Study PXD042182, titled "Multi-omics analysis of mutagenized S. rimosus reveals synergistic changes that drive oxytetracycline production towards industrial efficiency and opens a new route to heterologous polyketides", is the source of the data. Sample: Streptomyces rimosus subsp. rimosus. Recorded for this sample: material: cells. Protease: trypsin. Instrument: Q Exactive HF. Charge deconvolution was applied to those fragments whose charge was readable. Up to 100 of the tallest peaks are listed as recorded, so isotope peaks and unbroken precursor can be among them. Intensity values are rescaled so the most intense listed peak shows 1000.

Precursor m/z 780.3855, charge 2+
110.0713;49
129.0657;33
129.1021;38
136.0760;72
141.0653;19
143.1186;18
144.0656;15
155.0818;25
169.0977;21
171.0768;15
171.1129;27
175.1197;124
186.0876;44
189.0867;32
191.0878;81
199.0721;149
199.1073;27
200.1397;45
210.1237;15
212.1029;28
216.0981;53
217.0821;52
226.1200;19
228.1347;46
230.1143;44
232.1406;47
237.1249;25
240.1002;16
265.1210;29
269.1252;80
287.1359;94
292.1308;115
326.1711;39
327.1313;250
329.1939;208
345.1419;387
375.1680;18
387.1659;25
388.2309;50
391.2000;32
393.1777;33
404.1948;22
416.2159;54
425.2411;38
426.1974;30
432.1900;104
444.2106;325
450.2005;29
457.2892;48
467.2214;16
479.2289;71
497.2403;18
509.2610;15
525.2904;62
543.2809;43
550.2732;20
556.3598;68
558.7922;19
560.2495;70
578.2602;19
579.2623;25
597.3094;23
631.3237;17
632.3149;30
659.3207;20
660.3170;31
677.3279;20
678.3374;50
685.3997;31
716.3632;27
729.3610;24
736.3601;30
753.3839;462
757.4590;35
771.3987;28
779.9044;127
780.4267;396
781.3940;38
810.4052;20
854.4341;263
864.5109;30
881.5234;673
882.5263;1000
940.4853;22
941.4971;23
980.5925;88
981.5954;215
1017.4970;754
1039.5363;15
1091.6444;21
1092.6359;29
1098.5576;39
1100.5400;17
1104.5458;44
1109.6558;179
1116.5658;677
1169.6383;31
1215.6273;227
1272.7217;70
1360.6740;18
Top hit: DTQVVYTPMHGVGR
Reliability: 0.99
Modified residues: none
Formula: C67H106N20O21S
Theoretical neutral mass: 1558.7562 Da
Precursor mass error: +0.2 ppm
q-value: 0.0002
Precursor neutral mass: 1558.756 Da
Order not shown by the fragments: D1-T2, P8-M9, G11-V12
Labelled peaks: 175.1197 y1, 232.1406 y2, 388.2309 y4, 525.2904 y5, 753.3839 y7, 854.4341 y8, 1017.4970 y9, 1116.5658 y10, 558.7922 y10²⁺, 1215.6273 y11, 217.0821 b2, 345.1419 b3, 444.2106 b4, 543.2809 b5, 736.3601 y7-NH3, 1098.5576 y10-H2O, 550.2732 y10-NH3²⁺, 199.0721 b2-H2O, 327.1313 b3-H2O, 426.1974 b4-H2O, 578.2602 b10-NH3²⁺, 189.0867 a2, 416.2159 a4, 171.1129 internal-TP-CO, 199.1073 internal-TP, 200.1397 internal-QV-CO, 212.1029 internal-TQ-H2O, 228.1347 internal-QV, 230.1143 internal-TQ, 237.1249 internal-YT-CO, 265.1210 internal-YT, 110.0713 immonium H, 136.0760 immonium Y